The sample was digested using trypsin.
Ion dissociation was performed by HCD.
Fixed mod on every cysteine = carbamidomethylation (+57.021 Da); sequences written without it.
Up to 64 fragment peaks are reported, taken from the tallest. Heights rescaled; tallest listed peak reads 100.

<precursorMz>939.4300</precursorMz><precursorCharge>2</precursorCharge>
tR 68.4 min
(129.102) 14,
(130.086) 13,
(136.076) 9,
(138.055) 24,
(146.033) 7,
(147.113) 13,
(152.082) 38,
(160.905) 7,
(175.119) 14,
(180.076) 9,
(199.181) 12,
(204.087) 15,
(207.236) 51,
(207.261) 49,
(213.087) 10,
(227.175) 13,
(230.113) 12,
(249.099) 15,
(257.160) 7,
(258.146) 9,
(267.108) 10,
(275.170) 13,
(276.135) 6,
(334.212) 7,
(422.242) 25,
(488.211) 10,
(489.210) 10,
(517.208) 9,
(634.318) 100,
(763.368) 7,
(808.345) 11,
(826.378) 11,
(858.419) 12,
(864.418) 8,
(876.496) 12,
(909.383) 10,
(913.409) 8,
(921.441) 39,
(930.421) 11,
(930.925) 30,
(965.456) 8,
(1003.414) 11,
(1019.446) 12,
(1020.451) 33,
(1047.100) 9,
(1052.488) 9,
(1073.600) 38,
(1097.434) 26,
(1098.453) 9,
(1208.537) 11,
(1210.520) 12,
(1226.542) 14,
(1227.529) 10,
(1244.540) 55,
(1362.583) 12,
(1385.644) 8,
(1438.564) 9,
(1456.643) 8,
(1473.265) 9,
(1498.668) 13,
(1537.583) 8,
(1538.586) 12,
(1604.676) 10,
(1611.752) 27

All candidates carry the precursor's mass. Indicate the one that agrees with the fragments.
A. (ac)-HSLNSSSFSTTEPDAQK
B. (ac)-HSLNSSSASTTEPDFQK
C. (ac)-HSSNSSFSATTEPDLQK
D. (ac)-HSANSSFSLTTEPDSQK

(B)

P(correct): 0.99
Annotation: 634.318 y(5), 1244.540 b(12), 152.082 a(1), 930.925 parent-NH3^2, 1611.752 y(15), 422.242 y(3), 249.099 b(2)-H2O, 129.102 y(1)-H2O, 1226.542 b(12)-H2O, 147.113 y(1), 130.086 y(1)-NH3, 1498.668 y(14), 275.170 y(2), 808.345 b(8)-H2O, 826.378 b(8), 930.421 parent-H2O^2, 267.108 b(2), 1227.529 b(12)-NH3, 213.087 internal-PD, 488.211 internal-PDFQ, 258.146 y(2)-NH3, 1052.488 y(9), 1098.453 b(11)-NH3, 180.076 b(1), 913.409 b(9), 965.456 y(8), 864.418 y(7), 1456.643 b(14), 257.160 y(2)-H2O, 763.368 y(6), 276.135 internal-FQ